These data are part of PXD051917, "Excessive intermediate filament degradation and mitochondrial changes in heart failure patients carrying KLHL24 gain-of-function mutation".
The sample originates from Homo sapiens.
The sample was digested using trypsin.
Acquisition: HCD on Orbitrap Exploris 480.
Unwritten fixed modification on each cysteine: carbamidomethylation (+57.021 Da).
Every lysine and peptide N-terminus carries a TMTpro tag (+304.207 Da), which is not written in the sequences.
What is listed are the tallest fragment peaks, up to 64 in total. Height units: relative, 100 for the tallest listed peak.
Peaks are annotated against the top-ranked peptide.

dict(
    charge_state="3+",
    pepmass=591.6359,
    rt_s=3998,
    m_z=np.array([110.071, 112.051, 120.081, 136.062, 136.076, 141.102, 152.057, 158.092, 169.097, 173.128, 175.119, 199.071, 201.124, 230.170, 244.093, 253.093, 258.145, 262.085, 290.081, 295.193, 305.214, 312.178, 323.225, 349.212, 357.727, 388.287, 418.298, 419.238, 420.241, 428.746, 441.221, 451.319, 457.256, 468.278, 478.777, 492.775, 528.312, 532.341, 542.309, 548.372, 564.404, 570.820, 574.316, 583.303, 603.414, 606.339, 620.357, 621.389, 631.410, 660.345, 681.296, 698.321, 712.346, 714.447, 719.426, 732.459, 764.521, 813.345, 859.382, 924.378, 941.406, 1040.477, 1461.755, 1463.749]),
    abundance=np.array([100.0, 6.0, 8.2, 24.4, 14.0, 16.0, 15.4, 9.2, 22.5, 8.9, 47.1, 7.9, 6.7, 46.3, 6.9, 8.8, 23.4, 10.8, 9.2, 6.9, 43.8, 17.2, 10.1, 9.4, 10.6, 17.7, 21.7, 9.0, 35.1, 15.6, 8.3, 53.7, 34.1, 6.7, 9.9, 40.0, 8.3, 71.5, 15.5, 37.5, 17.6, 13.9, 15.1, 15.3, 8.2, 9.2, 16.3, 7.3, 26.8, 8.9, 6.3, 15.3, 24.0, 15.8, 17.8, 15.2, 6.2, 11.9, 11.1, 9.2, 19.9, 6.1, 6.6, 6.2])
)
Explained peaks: 110.071 (H immonium) | 258.145 (y3) | 305.214 (tag ion) | 428.746 (b5 2+) | 457.256 (b6 2+) | 492.775 (b7 2+) | 542.309 (b8 2+) | 570.820 (b9 2+) | 606.339 (b10 2+) | 620.357 (b3) | 719.426 (b4)
Suggested sequence: SVEVHGAVGASGCPAA (confident, 99%)
PTMs: only the fixed ones
Error: +0.6 ppm
Backbone bonds with an ion: 9 of 15
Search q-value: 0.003
Organism: Homo sapiens
Probably co-isolated: LNVTVQDQEEHR, 3+, precursor 591.31. Ions: 175.119 (y1) | 312.178 (y2) | 441.221 (y3) | 532.341 (b2) | 631.410 (b3) | 698.321 (y5) | 732.459 (b4) | 813.345 (y6) | 941.406 (y7) | 1040.477 (y8)